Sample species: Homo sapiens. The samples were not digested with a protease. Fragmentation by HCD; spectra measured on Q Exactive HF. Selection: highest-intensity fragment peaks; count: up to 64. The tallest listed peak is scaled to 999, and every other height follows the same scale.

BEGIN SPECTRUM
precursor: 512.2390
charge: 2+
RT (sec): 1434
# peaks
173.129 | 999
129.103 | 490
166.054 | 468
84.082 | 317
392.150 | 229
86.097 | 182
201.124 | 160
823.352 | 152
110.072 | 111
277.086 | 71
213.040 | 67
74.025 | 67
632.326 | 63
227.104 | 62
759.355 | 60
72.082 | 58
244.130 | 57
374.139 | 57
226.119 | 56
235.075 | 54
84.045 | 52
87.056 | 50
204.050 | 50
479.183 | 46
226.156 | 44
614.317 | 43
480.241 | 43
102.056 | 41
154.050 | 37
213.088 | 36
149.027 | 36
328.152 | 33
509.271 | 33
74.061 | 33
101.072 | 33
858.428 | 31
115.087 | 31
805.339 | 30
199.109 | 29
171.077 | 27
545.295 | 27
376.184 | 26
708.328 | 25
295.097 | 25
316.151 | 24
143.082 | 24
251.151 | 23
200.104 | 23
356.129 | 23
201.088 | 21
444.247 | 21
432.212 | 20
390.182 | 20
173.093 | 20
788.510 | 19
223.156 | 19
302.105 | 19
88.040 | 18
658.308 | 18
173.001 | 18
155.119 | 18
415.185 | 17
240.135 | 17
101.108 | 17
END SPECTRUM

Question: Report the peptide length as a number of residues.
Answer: Residues: 9.

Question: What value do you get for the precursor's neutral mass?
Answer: Applying (m/z − 1.00728) × 2 yields 1022.463 Da.

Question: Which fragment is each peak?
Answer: 166.054 (y1); 295.097 (y2); 392.150 (y3); 479.183 (y4); 708.328 (y6); 823.352 (y7); 201.124 (b2); 316.151 (b3); 444.247 (b4); 545.295 (b5); 632.326 (b6); 858.428 (b8); 277.086 (y2-H2O); 328.152 (y3-CH4SO); 374.139 (y3-H2O); 415.185 (y4-CH4SO); 759.355 (y7-CH4SO); 805.339 (y7-H2O); 614.317 (b6-H2O); 173.129 (a2); 480.241 (parent-CH4SO 2+); 199.109 (internal PE-CO); 227.104 (internal PE); 244.130 (internal DK); 432.212 (internal DKTS); 74.061 (Imm-T); 84.045 (Imm-E-H2O); 84.082 (Imm-K-NH3); 86.097 (Imm-L/I); 88.040 (Imm-D); 101.108 (Imm-K); 102.056 (Imm-E)

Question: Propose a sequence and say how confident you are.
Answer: SLDKTSPEM[Oxidation], 0.99

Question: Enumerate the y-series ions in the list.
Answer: y1, y2, y3, y4, y6 and y7.

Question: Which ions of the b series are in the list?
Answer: b2, b3, b4, b5, b6 and b8.

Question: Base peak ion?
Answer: For m/z 173.129, the assignment is a2: the first 2 residues (SL), charge 1+, minus CO.